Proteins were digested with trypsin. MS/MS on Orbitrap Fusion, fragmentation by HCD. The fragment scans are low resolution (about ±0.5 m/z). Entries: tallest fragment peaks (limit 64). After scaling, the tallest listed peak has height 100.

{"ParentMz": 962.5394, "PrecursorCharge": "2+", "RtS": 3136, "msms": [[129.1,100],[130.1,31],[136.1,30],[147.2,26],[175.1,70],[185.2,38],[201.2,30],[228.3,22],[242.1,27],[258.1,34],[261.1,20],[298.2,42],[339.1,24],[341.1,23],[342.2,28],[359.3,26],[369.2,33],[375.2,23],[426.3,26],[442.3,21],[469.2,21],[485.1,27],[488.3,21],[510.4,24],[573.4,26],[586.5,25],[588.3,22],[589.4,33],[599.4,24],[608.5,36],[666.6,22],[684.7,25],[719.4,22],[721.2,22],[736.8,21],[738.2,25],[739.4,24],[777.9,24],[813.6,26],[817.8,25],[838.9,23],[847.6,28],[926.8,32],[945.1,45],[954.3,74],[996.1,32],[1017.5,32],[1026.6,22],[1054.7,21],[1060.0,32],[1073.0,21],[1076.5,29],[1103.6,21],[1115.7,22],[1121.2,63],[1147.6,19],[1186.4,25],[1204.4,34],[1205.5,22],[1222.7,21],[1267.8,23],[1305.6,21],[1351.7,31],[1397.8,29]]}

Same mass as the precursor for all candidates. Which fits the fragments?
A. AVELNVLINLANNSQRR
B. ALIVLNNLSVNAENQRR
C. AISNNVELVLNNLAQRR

B - ALIVLNNLSVNAENQRR. Matched b and y ions per candidate: 5 for A, 11 for B and 4 for C.

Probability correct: 99%
Ions assigned:
y1	175.1
y4	573.4
y10	1186.4
b2	185.2
b3	298.2
b5	510.4
b7	738.2
b12	1222.7
b13	1351.7
y3-NH3	442.3
y12-NH3	1397.8
a4	369.2